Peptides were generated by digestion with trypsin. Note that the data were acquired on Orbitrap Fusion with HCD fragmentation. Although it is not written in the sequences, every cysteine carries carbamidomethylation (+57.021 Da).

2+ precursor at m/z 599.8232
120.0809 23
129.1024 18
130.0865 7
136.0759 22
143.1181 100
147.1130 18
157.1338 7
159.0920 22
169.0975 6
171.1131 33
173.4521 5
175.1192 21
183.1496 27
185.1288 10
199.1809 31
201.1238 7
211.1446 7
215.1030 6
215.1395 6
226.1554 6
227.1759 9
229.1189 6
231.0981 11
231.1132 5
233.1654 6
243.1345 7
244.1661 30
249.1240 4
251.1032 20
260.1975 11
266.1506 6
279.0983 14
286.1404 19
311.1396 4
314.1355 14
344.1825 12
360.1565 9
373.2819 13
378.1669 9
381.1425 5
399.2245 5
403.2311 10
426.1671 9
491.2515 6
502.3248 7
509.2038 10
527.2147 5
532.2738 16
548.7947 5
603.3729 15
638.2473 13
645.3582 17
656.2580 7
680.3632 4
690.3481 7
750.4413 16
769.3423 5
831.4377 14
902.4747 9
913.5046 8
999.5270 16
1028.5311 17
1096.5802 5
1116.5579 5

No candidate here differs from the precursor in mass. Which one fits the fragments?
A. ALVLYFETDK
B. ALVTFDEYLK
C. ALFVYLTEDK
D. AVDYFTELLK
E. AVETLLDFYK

AVDYFTELLK, listed as D. Tally of matched b and y ions: 2 for A, 3 for B, 2 for C, 10 for D and 3 for E.

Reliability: 99%
Identified fragments: {"y1": 147.1130, "y2": 260.1975, "y3": 373.2819, "y4": 502.3248, "y5": 603.3729, "y6": 750.4413, "y7": 913.5046, "y8": 1028.5311, "b2": 171.1131, "b3": 286.1404, "y1-H2O": 129.1024, "y1-NH3": 130.0865, "a2": 143.1181, "internal TEL": 344.1825, "internal VDY": 378.1669, "internal DYF": 426.1671, "internal FTEL": 491.2515, "internal DYFT": 527.2147, "imm(F)": 120.0809, "imm(Y)": 136.0759}
Probable second peptide in the scan: LAVEDATPPAWLELDR, charge 3, m/z 599.31; its peaks: y1 175.1192, b2 185.1288, y3 403.2311, y4 532.2738, y5 645.3582, y6 831.4377, y7 902.4747, y8 999.5270, y9 1096.5802